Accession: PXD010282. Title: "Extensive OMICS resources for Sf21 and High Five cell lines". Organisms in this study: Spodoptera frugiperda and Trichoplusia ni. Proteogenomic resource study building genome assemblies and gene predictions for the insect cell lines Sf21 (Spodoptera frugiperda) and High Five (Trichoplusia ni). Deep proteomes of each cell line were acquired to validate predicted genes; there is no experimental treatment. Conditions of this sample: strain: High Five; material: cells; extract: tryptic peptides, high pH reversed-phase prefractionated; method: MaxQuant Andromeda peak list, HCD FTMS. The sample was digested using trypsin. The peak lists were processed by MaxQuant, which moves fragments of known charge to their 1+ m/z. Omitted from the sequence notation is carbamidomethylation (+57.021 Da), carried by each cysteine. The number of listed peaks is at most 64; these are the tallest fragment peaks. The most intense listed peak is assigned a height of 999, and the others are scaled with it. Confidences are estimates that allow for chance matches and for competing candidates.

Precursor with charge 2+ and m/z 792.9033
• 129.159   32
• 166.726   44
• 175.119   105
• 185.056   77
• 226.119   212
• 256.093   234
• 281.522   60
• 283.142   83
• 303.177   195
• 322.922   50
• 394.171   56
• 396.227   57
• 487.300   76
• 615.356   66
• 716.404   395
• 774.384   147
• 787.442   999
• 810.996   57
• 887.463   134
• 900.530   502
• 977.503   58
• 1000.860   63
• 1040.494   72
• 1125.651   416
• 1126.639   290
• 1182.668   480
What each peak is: 175.119 (y1), 185.056 (b2-H2O), 226.119 (int. PQ), 256.093 (b3-H2O), 283.142 (int. GPQ), 303.177 (y3), 396.227 (int. GPQL), 487.300 (y5), 615.356 (y6), 716.404 (y7), 787.442 (y8), 900.530 (y9), 1125.651 (y11), 1182.668 (y12)
Matches:
#1 DSAEGPQLATQALGAR - secure, 99%
Modified residues: none
Chemical formula: C65H109N21O25
Calculated mass: 1583.7903 Da
Precursor error: +1.1 ppm
Matched intensity: 79%
Backbone bonds with an ion: 9 of 15
Protein's organism: Trichoplusia ni
Precursor neutral mass: 1583.792 Da